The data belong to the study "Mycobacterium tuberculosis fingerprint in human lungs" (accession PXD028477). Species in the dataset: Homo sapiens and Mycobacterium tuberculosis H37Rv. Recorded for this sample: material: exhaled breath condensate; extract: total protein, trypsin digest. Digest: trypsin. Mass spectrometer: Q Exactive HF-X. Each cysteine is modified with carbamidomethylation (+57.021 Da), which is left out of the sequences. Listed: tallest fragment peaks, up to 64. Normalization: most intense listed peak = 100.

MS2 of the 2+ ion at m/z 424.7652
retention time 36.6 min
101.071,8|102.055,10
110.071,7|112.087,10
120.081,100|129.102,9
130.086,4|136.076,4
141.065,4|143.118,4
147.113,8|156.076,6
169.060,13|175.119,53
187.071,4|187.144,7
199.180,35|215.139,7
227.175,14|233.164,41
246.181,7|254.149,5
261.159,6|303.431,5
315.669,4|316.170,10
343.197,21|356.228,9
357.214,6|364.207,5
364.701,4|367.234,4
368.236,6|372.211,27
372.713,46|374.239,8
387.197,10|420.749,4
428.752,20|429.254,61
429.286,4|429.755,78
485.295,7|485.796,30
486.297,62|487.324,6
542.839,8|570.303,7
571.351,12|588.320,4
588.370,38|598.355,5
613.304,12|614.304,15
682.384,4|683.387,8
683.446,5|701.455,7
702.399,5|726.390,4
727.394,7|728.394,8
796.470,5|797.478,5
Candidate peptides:
1. FLTIQVK (95%)
Elemental formula: C41H69N9O10; Error: -1.1 ppm; Cleavages seen: 6 of 6; Source protein: Alpha-2-macroglobulin (A2M, Q7SIH1); Organism: Bos taurus; Termini: one end was not made by the enzyme
Ions assigned: 147.113 [y1] | 246.181 [y2] | 374.239 [y3] | 487.324 [y4] | 588.370 [y5] | 701.455 [y6] | 261.159 [b2] | 129.102 [y1-H2O] | 130.086 [y1-NH3] | 356.228 [y3-H2O] | 357.214 [y3-NH3] | 683.446 [y6-H2O] | 233.164 [a2] | 343.197 [int. TIQ] | 101.071 [immonium Q] | 120.081 [immonium F]